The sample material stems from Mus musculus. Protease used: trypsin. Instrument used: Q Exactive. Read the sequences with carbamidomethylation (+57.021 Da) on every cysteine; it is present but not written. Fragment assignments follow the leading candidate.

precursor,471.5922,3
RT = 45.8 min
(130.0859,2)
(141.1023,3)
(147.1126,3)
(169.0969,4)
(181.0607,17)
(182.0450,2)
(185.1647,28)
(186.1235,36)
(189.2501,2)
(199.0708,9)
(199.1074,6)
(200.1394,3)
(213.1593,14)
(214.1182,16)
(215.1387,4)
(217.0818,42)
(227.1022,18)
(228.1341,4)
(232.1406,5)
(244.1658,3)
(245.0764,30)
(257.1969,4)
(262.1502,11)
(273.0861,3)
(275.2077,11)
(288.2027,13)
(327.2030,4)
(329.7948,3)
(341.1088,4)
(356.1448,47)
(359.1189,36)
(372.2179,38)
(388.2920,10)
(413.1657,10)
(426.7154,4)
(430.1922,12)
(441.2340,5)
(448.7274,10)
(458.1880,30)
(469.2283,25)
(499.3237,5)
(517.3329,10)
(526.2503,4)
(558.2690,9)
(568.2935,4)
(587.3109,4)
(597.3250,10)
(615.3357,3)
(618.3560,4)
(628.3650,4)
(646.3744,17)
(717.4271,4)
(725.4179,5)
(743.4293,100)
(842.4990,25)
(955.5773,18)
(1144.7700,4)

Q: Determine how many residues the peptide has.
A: It contains 12 residues.

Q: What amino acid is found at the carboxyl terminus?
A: Lysine (K)

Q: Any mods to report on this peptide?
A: Nope.

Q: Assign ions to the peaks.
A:
mz,ion
147.1126,y1
275.2077,y2
388.2920,y3
517.3329,y4
646.3744,y5
743.4293,y6
372.2179,y6^2+
842.4990,y7
955.5773,y8
245.0764,b2
359.1189,b3
458.1880,b4
130.0859,y1-17
257.1969,y2-18
499.3237,y4-18
628.3650,y5-18
725.4179,y6-18
341.1088,b3-18
217.0818,a2
430.1922,a4
185.1647,internal VI-28
186.1235,internal NV-28
199.1074,internal PE-28
213.1593,internal VI
214.1182,internal NV
227.1022,internal PE
327.2030,internal NVI
356.1448,internal PEE
469.2283,internal PEEI
597.3250,internal PEEIK

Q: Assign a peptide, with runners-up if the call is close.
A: DENVIVPEEIKK
Certainty: firm, 99%

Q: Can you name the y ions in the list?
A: y1, y2, y3, y4, y5, y6, y7 and y8.

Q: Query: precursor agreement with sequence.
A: The calculated value is m/z 471.5926, and the resulting error is -0.8 ppm.

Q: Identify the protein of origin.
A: Titin (Ttn, A2ASS6), residues 16505 to 16516.